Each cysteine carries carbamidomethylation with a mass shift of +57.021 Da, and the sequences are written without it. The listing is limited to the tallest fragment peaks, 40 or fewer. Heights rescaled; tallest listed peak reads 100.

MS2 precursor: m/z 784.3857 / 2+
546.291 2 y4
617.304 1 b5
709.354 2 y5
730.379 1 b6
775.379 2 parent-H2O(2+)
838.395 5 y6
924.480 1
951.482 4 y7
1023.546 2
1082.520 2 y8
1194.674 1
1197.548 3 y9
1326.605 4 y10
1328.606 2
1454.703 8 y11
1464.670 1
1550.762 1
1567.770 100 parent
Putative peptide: LKEDMLEYLEER [confident, 99%]
Chemical formula: C68H110N16O24S
Calculated mass: 1566.7600 Da
Matched intensity: 94%
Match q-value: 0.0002
Measured neutral mass: 1566.757 Da
Order not shown by the fragments: L9-R12

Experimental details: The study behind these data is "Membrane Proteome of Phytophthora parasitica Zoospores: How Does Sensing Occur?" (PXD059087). Species: Phytophthora nicotianae. Conditions of this sample: material: zoospore flagella membrane fraction; time: zoospore stage; medium: V8 liquid medium, then 2% water agar for 7 days, zoospores released in water; extract: membrane-enriched (Mem-PER), SDS-PAGE gel band in-gel tryptic digest. Cleavage enzyme: trypsin. Instrument for these spectra: timsTOF Pro.